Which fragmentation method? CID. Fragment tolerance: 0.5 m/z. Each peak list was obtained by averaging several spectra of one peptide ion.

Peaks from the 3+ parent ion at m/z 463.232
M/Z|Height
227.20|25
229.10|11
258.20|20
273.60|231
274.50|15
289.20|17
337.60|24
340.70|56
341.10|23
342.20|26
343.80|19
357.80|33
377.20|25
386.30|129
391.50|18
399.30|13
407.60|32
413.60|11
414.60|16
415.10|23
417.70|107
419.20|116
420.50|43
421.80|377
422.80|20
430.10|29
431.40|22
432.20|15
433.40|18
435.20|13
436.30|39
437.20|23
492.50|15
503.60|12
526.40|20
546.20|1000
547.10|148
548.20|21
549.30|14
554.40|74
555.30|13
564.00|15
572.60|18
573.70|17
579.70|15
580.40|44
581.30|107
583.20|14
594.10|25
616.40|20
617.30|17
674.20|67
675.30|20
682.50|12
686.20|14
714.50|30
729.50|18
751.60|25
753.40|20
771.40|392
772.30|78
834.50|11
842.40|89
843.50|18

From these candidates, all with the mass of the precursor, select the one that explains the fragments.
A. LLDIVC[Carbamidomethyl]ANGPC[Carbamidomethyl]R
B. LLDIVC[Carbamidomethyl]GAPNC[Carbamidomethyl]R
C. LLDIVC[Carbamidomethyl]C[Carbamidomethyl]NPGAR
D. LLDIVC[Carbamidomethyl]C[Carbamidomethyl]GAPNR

B - LLDIVC[Carbamidomethyl]GAPNC[Carbamidomethyl]R.

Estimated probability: 0.99
Matched peaks: 546.20 (y4+), 273.60 (y4++), 674.20 (y6+), 337.60 (y6++), 417.70 (y7++), 581.30 (y10++), 227.20 (b2+), 342.20 (b3+), 554.40 (b5+), 714.50 (b6+), 357.80 (b6++), 771.40 (b7+), 386.30 (b7++), 842.40 (b8+), 421.80 (b8++), 753.40 (b7-H2O+), 377.20 (b7-H2O++), 547.10 (y4+ isotope), 555.30 (b5+ isotope), 675.30 (y6+ isotope), 772.30 (b7+ isotope), 843.50 (b8+ isotope)